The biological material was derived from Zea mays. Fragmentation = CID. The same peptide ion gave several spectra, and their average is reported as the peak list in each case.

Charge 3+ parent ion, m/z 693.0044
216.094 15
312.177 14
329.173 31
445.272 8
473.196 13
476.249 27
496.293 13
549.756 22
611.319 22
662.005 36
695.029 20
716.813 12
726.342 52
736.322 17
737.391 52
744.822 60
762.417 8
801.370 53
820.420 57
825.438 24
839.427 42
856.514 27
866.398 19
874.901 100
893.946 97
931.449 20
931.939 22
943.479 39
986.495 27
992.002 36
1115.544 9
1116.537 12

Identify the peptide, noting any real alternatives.
  NTIFLGDNSEFLDDLAHR (99%)

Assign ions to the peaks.
b2	216.094
y2	312.177
b3	329.173
b4	476.249
y4	496.293
y9-NH3²⁺	549.756
y5	611.319
y6	726.342
y13-NH3²⁺	736.322
y13²⁺	744.822
y14²⁺	801.370
y7	839.427
y15-NH3²⁺	866.398
y15²⁺	874.901
y16²⁺	931.449
y16²⁺ 13C	931.939
y8	986.495
y9	1115.544
y9 13C	1116.537

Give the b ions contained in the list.
b2, b3 and b4.

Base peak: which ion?
Identity of m/z 874.901: y15²⁺ - the last 15 residues (FLGDNSEFLDDLAHR), charge 2+.